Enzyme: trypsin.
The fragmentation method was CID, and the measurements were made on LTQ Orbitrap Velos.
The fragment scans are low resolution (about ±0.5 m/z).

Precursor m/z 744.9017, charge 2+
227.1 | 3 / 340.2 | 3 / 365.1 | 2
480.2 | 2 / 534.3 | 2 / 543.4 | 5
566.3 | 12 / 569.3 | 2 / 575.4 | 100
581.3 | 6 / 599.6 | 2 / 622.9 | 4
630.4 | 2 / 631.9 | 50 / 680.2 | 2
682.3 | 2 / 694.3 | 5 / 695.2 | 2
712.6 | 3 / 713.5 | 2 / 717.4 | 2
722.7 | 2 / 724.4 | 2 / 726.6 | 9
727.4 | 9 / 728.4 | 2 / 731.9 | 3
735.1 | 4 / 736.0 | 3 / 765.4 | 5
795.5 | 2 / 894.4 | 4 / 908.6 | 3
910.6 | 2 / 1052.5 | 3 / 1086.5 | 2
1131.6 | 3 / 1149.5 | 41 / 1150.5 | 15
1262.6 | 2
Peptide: LLLPGTEAITDAM[Oxidation]K 99%
Modified residues: oxidation on M13 | Molecular formula: C65H113N15O22S | Monoisotopic mass: 1487.7905 Da | Mass error: -1.1 ppm | Share of listed intensity explained: 82% | Backbone bonds with an ion: 9 of 13 | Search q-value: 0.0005
What each peak is:
227.1 | 3 = b2 / 340.2 | 3 = b3 / 365.1 | 2 = y3
480.2 | 2 = y4 / 534.3 | 2 = n/a / 543.4 | 5 = n/a
566.3 | 12 = y11-H2O²⁺ / 569.3 | 2 = n/a / 575.4 | 100 = y11²⁺
581.3 | 6 = y5 / 599.6 | 2 = n/a / 622.9 | 4 = y12-H2O²⁺
630.4 | 2 = n/a / 631.9 | 50 = y12²⁺ / 680.2 | 2 = n/a
682.3 | 2 = n/a / 694.3 | 5 = y6 / 695.2 | 2 = y6+i
712.6 | 3 = n/a / 713.5 | 2 = n/a / 717.4 | 2 = n/a
722.7 | 2 = n/a / 724.4 | 2 = b7 / 726.6 | 9 = n/a
727.4 | 9 = n/a / 728.4 | 2 = n/a / 731.9 | 3 = n/a
735.1 | 4 = n/a / 736.0 | 3 = n/a / 765.4 | 5 = y7
795.5 | 2 = b8 / 894.4 | 4 = y8 / 908.6 | 3 = b9
910.6 | 2 = n/a / 1052.5 | 3 = y10 / 1086.5 | 2 = n/a
1131.6 | 3 = y11-H2O / 1149.5 | 41 = y11 / 1150.5 | 15 = y11+i
1262.6 | 2 = y12